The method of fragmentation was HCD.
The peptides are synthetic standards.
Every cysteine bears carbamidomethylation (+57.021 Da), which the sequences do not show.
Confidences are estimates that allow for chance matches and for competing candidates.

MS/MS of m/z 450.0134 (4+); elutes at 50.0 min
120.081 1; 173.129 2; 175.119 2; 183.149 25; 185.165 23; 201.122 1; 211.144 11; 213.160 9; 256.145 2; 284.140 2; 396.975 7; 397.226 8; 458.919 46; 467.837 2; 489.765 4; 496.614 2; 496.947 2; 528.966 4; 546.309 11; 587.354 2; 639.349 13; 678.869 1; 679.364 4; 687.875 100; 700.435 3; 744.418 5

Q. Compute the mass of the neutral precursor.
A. 1796.024 Da = 4 × (m/z − 1.00728).

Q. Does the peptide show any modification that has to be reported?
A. Nope.

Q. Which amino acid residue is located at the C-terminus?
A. Arginine (R)

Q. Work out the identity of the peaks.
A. y1 +R (175.119); y7++ (489.765); y8++ +L (546.309); y9++ +W (639.349); y10++ +P (687.875); y10+++ (458.919); y11++ +L (744.418); y11+++ (496.614); y12+++ +P (528.966); y12++++ (396.975); b2 +VL (213.160); y10-H2O++ (678.869); y10-NH3++ (679.364); a2 (185.165); internal-LS-CO (173.129); internal-LP-CO (183.149); internal-LS (201.122); internal-LP (211.144); internal-PW-CO (256.145); internal-PW (284.140); internal-LPW (397.226); imm(F) (120.081); y11+++ isotope (496.947)

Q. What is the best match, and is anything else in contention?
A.
* VLPLPWLSRYHFLR	0.99